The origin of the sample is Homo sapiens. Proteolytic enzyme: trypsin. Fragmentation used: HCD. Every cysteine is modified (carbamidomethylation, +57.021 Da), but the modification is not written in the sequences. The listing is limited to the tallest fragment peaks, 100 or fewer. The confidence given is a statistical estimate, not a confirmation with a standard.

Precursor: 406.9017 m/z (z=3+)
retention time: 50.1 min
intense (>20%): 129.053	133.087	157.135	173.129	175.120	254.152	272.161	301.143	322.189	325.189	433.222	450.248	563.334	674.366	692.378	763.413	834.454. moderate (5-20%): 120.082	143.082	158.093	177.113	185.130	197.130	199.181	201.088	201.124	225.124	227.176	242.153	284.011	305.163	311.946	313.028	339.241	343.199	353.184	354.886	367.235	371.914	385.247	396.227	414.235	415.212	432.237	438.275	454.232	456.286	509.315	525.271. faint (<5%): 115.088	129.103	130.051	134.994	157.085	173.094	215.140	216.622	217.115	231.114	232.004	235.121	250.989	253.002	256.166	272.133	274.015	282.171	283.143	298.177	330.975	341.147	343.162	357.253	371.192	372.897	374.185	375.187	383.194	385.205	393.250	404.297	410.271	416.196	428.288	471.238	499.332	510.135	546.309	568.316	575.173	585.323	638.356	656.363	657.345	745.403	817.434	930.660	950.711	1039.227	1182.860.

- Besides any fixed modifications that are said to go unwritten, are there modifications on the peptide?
  No.

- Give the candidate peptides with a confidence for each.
  LASIAAELQFR, confident

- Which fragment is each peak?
  int(AA-28) = 115.088, F immonium = 120.082, int(AA) = 143.082, a2 = 157.135, y1-17 = 158.093, int(AE-28) = 173.094, int(SI-28) = 173.129, y1 = 175.120, b2 = 185.130, int(AE) = 201.088, int(SI) = 201.124, y3-17^2+ = 217.115, int(LQ) = 242.153, b3-18 = 254.152, int(IAA) = 256.166, b3 = 272.161, y4^2+ = 282.171, y2-17 = 305.163, y2 = 322.189, int(ASIA) = 343.199, a4 = 357.253, b4-18 = 367.235, b4 = 385.247, a5 = 428.288, y3-18 = 432.237, y3-17 = 433.222, b5-18 = 438.275, y3 = 450.248, b5 = 456.286, b6-18 = 509.315, y4-17 = 546.309, y4 = 563.334, b7-18 = 638.356, b7 = 656.363, y5-18 = 674.366, y5 = 692.378, y6-18 = 745.403, y6 = 763.413, y7-17 = 817.434, y7 = 834.454

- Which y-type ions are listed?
  y1, y2, y3, y4, y5, y6 and y7.

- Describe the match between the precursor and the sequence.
  Computed m/z 406.8996, giving +5.3 ppm error.

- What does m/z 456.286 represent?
  Ion: b5. m/z: 456.286. Corresponds to the first 5 residues (LASIA), charge 1+.

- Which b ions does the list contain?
  b2, b3, b4, b5 and b7.